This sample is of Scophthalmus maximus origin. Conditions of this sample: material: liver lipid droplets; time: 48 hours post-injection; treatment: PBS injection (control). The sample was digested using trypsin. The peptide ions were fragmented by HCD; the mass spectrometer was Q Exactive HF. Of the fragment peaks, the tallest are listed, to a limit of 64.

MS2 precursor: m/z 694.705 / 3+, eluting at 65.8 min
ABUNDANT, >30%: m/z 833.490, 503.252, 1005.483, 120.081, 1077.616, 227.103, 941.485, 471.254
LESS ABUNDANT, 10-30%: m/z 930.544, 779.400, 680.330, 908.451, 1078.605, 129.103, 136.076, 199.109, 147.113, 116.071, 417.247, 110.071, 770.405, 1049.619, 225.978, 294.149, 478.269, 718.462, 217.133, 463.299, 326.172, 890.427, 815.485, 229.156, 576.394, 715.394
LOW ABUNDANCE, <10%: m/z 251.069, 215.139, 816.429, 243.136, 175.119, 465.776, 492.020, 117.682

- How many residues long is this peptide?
  It contains 19 residues.

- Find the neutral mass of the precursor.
  2081.093 Da; that is (m/z − 1.00728) times 3.

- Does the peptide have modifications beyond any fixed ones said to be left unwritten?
  Yes. Reportable: oxidation on M18.

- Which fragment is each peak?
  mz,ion
147.113,y1 +K
294.149,y2 +M(+15.99)
478.269,y4 +LA
680.330,y6 +SD
779.400,y7 +V
908.451,y8 +E
1005.483,y9 +P
503.252,y9++
463.299,b4
576.394,b5 +L
718.462,b7 +AA
833.490,b8 +D
417.247,b8++
930.544,b9 +P
465.776,b9++
1077.616,b10 +F
129.103,y1-H2O
890.427,y8-H2O
471.254,y9-CH4SO++
815.485,b8-H2O
1049.619,a10
199.109,internal PE-CO
227.103,internal PE
326.172,internal PEV
110.071,immonium H
120.081,immonium F

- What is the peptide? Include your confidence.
  VLLHLAADPFPEVSDLAM(+15.99)K (very strong)

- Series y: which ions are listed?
  y1, y2, y4, y6, y7, y8 and y9.